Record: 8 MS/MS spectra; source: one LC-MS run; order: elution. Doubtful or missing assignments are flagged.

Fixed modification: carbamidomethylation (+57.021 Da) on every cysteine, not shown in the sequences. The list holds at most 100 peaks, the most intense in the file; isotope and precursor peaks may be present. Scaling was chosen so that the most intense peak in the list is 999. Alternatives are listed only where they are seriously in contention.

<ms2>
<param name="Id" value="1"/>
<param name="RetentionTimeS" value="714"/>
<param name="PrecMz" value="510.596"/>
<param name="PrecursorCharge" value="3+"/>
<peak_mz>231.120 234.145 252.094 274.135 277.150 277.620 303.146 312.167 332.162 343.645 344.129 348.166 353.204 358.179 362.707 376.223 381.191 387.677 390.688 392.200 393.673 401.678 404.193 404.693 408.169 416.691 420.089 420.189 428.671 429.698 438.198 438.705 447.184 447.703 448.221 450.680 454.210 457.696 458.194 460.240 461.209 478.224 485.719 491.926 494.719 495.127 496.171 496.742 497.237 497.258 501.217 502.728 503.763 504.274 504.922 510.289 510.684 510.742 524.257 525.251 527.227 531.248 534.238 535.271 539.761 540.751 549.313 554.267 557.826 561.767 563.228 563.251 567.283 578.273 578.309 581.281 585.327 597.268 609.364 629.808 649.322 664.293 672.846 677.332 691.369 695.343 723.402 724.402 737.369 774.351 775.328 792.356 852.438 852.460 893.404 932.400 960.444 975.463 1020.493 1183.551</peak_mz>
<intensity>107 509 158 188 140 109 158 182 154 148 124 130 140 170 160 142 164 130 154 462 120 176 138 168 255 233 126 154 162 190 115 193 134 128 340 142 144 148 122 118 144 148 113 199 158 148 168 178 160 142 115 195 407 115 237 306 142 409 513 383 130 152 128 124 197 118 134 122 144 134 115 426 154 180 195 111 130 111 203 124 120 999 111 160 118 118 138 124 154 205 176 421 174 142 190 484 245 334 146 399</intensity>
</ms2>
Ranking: {"GSKHNPGENVYISK": "confident"}
Modified residues: none | Measured neutral mass: 1528.766 Da
Labelled peaks: b5 (524.257); y2 (234.145); b4-H2O (392.200); y9++ (503.763); b11 (1183.551); precursor-NH3+++ (504.922); y5 (609.364); y7 (852.438); b10 (1020.493); b9++ (461.209); y6-H2O++ (353.204); b8++ (404.193); y6 (723.402); y6 M+1 (724.402)

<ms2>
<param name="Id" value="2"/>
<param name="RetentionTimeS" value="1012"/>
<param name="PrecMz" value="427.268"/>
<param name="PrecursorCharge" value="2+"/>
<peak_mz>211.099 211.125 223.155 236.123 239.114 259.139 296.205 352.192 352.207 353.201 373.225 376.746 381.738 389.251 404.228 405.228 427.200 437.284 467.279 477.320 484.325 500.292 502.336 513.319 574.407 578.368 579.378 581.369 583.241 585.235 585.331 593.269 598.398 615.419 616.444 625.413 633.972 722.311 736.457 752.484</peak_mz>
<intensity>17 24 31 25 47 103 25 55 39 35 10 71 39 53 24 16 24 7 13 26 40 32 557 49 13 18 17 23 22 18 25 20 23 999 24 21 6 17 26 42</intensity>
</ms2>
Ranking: {"THIIITR": "confident"}
Modified residues: none | Measured neutral mass: 852.521 Da
Labelled peaks: y5 (615.419); y4 (502.336); y2-NH3 (259.139); y6++ (376.746); y3 (389.251); b2 (239.114); y6 (752.484); y4-H2O (484.325); HIII internal (477.320); y5-NH3 (598.398); b5 (578.368)

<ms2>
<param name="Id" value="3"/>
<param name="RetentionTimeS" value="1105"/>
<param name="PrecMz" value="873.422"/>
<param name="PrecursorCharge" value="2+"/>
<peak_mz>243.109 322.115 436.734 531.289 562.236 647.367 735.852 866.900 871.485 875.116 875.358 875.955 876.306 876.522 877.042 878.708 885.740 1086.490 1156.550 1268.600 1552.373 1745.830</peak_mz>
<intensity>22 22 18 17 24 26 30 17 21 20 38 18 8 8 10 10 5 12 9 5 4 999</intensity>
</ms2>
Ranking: {"GGQAFNGQDSRPENIR": "tentative"}
Measured neutral mass: 1744.829 Da
Labelled peaks: precursor (1745.830); b9 (875.358); b3 (243.109); y7 (871.485); y4 (531.289); y11-NH3 (1268.600)

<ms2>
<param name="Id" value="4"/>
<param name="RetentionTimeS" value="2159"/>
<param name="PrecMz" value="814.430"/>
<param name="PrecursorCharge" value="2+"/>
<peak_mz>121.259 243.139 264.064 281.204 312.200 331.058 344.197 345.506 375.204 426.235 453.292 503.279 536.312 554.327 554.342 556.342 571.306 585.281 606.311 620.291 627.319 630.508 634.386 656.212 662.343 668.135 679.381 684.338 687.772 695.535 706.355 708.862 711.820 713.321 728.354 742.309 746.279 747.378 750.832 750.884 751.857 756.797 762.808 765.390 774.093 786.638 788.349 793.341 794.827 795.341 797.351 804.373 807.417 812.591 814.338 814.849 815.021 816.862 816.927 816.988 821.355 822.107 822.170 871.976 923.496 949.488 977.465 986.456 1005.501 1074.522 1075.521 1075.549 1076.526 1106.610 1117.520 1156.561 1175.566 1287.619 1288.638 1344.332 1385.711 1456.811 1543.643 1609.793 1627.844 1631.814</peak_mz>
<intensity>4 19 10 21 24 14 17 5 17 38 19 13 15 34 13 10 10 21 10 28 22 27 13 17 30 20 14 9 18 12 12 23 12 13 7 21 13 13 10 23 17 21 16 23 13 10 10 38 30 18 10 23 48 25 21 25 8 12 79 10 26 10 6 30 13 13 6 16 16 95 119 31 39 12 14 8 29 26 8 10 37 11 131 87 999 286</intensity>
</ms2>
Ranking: {"KNPLTPGVDSSPYPR": "fairly confident"}
Modified residues: none | Measured neutral mass: 1626.845 Da
Labelled peaks: precursor (1627.844); y10 M+1 (1075.521); y10 (1074.522); y10 M+2 (1076.526); y13 (1385.711); b5 (554.327); y11 (1175.566); a3 (312.200); b5-H2O (536.312); y6 (706.355); y13-H2O++ (684.338); y12 (1288.638); y9 (977.465)

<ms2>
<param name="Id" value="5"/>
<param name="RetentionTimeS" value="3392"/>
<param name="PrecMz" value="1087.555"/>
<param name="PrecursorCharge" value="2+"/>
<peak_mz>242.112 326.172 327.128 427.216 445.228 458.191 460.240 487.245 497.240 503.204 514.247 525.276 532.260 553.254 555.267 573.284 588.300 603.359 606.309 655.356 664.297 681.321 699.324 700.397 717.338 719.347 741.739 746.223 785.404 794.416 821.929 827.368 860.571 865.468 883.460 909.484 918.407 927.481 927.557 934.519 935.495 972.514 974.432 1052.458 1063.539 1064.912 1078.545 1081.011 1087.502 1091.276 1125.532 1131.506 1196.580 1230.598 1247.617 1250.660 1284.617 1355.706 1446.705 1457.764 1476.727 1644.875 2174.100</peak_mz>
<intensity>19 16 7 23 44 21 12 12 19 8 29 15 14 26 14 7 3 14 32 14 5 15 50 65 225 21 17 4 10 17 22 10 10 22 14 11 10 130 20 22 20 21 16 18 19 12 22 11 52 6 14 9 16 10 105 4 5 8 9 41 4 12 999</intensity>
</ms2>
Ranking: {"ETLTSGQPLPSEAYPSQLQK": "fairly confident"}
Modified residues: none | Measured neutral mass: 2173.095 Da
Labelled peaks: precursor (2174.100); b7 (717.338); b9 (927.481); y11 (1247.617); y6 (700.397); b7-H2O (699.324); b4 (445.228); y13 (1457.764); b5-H2O (514.247); b4-H2O (427.216); y15++ (821.929); precursor-H2O++ (1078.545); y18++ (972.514); y9 (1063.539); b3-H2O (326.172); b5 (532.260); y11-NH3 (1230.598)

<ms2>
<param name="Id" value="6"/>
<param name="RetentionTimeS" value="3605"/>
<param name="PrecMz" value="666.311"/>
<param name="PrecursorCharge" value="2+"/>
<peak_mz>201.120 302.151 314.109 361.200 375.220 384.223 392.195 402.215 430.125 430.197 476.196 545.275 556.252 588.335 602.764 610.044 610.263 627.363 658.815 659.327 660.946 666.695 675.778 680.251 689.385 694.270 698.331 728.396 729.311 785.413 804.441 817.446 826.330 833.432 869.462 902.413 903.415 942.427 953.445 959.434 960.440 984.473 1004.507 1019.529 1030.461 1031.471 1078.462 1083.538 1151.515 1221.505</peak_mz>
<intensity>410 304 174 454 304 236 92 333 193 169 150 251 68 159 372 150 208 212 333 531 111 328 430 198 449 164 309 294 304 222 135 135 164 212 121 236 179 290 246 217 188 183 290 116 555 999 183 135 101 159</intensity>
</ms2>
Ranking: {"IGMAGGFCYIDK": "fairly confident"}
Modified residues: only the fixed ones | Measured neutral mass: 1330.607 Da
Labelled peaks: y9 (1030.461); y5 (698.331); b3 (302.151); y3 (375.220); y7 (902.413); y8 (959.434); y8 M+1 (960.440); y7 M+1 (903.415)

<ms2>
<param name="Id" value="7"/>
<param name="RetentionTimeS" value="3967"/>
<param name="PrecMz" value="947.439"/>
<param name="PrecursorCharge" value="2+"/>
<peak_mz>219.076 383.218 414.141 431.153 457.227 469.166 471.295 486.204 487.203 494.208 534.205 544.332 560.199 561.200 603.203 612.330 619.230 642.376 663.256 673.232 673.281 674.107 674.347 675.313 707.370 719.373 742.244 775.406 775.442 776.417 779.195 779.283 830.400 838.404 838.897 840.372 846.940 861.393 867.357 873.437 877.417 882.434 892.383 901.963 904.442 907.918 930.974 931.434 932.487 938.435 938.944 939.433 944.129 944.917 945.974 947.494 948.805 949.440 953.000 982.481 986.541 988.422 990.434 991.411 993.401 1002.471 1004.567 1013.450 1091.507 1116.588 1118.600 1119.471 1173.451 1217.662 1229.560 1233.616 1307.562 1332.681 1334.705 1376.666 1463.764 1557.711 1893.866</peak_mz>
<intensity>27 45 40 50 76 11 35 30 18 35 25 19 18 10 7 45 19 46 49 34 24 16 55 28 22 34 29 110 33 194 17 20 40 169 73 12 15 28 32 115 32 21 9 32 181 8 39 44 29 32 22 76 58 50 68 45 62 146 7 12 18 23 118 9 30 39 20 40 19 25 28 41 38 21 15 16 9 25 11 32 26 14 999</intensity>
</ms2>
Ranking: {"MSPDMTDLVETSNNIAR": "confident"}
Modified residues: none | Measured neutral mass: 1892.863 Da
Labelled peaks: precursor (1893.866); y8 (904.442); y15++ (838.404); b9 (990.434); y7 (775.406); DLVE internal (457.227); y6 (674.347); b4 (431.153); b6 (663.256); b10 (1119.471); precursor-H2O++ (938.435); b2 (219.076); y10 (1116.588); y12 (1332.681); precursor-H2O++ M+1 (938.944); PDMTD internal (560.199); PDMTD internal M+1 (561.200); b12 (1307.562)

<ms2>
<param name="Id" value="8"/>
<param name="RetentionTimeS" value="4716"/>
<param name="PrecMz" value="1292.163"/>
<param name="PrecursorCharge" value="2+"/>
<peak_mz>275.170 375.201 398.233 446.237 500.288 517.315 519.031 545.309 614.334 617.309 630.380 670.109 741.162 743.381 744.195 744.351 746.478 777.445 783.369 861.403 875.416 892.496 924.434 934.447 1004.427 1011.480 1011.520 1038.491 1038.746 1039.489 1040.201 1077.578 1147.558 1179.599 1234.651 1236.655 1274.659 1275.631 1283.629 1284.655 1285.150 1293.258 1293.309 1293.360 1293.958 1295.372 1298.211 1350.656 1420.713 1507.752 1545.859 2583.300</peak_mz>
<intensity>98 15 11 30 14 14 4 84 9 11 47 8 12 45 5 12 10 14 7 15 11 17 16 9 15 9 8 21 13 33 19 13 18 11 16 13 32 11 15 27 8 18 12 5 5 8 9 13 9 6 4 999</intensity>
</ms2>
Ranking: {"NLFAVSENYPTLASNANFLELQK": "fairly confident"}
Modified residues: none | Measured neutral mass: 2582.311 Da
Labelled peaks: precursor (2583.300); y2 (275.170); b5 (545.309); y5 (630.380); b7-H2O (743.381); b4 (446.237); b9 (1038.491); y11 (1234.651); precursor-NH3++ (1283.629); b3 (375.201); y6 (777.445); a5 (517.315); b7-NH3 (744.351); b8 (875.416); b6-H2O (614.334); y18-NH3++ (1011.480); b13 (1420.713); b14 (1507.752)

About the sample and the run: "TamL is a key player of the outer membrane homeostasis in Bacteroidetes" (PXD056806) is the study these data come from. Material from Flavobacterium johnsoniae was analysed. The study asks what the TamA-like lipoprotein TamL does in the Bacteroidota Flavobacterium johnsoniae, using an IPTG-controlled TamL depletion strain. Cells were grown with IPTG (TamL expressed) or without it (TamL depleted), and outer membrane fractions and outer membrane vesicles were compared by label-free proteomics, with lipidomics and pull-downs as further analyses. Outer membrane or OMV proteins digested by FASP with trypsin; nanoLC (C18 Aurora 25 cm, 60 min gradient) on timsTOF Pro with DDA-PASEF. Sample conditions: medium: CYE medium. Digest: trypsin. Analysis was carried out on timsTOF Pro.